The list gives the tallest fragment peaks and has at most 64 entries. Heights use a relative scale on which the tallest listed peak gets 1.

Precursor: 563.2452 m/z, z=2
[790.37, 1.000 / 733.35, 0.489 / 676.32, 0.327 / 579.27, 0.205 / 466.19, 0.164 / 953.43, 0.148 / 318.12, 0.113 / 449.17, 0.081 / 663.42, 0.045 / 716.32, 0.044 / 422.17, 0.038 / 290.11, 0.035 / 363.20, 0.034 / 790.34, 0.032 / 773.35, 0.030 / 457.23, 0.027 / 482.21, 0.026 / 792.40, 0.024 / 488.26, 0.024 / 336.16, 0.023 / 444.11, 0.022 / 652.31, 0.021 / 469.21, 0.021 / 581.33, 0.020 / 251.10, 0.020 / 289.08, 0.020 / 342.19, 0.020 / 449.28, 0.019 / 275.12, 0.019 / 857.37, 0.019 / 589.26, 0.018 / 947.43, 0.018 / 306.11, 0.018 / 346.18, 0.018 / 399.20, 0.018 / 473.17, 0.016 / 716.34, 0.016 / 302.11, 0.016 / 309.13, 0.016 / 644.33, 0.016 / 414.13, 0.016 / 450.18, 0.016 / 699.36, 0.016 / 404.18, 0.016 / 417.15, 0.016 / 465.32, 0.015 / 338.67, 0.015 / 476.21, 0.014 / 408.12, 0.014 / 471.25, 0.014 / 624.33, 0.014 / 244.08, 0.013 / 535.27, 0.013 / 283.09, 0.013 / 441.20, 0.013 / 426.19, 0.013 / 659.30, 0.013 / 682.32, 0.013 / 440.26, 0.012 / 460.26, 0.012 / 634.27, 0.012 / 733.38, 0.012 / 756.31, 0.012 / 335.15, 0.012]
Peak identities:
y2-NH3 318.12
y2 335.15
y5 2+ 338.67
int. GPLM 399.20
y3-NH3 449.17
y3 466.19
y4 579.27
y5-NH3 659.30
y5 676.32
y6-NH3 716.32
y6 733.35
y7-NH3 773.35
y7 790.37
y8 953.43
Best candidate: GDYGGPLMC[Carbamidomethyl]R
Conf.: 99%
PTMs: carbamidomethylation on C9 | Elemental formula: C46H72N14O15S2 | Monoisotopic mass: 1124.4743 Da | Cleavages seen: 7 of 9 | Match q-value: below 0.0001 | Protein match: Peptidase S1 domain-containing protein (LOC116063306, A0A8C9Z2W3) | Order taken from the database: G1-D2, C9-R10

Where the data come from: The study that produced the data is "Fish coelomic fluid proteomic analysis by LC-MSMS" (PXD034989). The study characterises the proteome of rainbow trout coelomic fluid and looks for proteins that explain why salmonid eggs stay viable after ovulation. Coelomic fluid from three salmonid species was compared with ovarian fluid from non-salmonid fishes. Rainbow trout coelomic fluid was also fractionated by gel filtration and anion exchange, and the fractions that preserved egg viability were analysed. Protein cleavage by trypsin. The experiment used timsTOF Pro as its mass spectrometer.